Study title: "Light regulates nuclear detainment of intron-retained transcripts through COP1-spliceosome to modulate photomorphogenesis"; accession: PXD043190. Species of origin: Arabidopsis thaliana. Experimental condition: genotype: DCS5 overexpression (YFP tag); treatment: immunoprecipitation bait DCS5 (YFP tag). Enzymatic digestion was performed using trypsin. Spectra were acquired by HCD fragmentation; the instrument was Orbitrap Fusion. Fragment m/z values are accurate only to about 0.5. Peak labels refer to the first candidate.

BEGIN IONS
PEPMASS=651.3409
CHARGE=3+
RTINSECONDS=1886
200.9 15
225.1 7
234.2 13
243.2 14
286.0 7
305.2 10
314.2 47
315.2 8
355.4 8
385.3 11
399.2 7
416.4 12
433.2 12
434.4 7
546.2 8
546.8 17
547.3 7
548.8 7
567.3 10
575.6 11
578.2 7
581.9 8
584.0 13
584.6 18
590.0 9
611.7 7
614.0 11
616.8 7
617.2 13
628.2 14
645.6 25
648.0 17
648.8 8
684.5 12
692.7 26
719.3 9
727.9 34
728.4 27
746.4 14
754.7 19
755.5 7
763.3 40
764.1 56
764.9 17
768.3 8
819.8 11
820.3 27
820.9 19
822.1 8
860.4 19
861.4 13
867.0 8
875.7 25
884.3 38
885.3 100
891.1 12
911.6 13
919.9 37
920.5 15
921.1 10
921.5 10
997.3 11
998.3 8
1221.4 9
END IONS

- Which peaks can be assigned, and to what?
  314.2 is b3, 763.3 is y14^2, 884.3 is y16^2, 919.9 is y17^2, 727.9 is y13^2, 820.3 is y15^2, 692.7 is y12^2, 645.6 is parent-18^3, 860.4 is y8, 546.8 is b10^2, 746.4 is y7, 628.2 is y11^2, 861.4 is y8+i, 617.2 is y6, 234.2 is y2, 433.2 is y4, 997.3 is y9, 305.2 is y3, 546.2 is y5, 998.3 is y9+i, 399.2 is a4, 286.0 is a3

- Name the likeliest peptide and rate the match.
    LAELAAEKEHNEAIQASK: 99%

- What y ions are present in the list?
  y2, y3, y4, y5, y6, y7, y8, y9, y11, y12, y13, y14, y15, y16 and y17.

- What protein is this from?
  (thale cress) hypothetical protein (AT9943_LOCUS7035, A0A7G2E9Y2), residues 197 to 214; the same sequence is also encoded elsewhere (other genes: 2).

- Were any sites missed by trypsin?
  The chain stayed uncut after K8, which makes 1.